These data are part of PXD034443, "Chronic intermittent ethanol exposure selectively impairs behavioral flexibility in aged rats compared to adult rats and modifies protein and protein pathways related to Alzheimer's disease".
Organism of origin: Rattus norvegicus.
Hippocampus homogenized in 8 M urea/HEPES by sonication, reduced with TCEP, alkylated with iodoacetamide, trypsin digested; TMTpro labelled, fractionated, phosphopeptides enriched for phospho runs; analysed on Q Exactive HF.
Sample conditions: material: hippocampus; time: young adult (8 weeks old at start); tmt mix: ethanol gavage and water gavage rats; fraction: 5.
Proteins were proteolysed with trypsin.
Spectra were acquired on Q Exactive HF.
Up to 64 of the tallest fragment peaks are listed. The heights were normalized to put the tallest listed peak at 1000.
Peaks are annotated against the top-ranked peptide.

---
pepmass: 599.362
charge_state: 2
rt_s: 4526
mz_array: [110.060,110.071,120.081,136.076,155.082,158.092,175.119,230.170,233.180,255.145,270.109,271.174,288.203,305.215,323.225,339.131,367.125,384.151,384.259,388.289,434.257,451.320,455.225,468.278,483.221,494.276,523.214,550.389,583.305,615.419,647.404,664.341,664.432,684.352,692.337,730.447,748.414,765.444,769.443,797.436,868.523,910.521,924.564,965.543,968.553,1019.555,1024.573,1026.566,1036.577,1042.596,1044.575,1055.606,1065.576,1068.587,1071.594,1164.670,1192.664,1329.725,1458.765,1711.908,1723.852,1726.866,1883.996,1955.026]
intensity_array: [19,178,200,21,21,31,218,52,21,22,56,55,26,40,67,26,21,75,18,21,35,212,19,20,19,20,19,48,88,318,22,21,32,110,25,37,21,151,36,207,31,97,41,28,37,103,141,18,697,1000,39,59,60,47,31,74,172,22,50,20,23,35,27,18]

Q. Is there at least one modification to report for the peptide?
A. The answer is yes: a TMTpro tag on the N-terminus.

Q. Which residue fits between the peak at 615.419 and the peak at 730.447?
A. The gap equals 115.028 and corresponds to aspartate (D), which has a residue mass of 115.027.

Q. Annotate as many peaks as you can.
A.
136.076  imm. Y
158.092  y1-NH3
175.119  y1
271.174  y2-NH3
288.203  y2
305.215  cleaved tag
384.259  y3-NH3
468.278  b1
583.305  b2
615.419  y5
684.352  b3
730.447  y6
769.443  a4
797.436  b4
910.521  b5

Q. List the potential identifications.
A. {"[+304.2071]-YDTLIIR": "very strong, 99%"}